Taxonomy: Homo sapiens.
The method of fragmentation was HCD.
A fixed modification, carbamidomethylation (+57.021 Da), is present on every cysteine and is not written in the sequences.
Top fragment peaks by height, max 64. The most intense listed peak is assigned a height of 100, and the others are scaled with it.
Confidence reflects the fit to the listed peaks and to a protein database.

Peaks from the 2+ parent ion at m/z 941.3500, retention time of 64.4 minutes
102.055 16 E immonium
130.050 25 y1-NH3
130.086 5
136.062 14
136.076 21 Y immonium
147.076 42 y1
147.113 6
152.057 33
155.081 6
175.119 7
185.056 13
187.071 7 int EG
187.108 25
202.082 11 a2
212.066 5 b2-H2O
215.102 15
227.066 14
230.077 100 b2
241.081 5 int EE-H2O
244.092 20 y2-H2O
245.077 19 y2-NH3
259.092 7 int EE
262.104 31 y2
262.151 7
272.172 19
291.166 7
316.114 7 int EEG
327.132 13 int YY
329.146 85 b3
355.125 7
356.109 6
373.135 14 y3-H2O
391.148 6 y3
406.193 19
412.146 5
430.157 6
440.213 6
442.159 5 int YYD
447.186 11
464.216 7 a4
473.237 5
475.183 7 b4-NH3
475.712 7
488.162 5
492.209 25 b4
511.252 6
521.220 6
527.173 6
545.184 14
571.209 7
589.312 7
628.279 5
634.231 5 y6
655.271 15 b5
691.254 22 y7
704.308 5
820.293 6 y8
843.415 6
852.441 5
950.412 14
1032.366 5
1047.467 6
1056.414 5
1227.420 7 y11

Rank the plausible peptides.
DNVYYYDEEGGGEEDQ
ID confidence: secure, 99%

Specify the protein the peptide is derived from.
Cadherin-1 (CDH1, P12830), residues 750 to 765.

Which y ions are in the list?
y1, y2, y3, y6, y7, y8 and y11.

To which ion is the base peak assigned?
m/z 230.077 corresponds to b2, i.e. the first 2 residues (DN), charge 1+.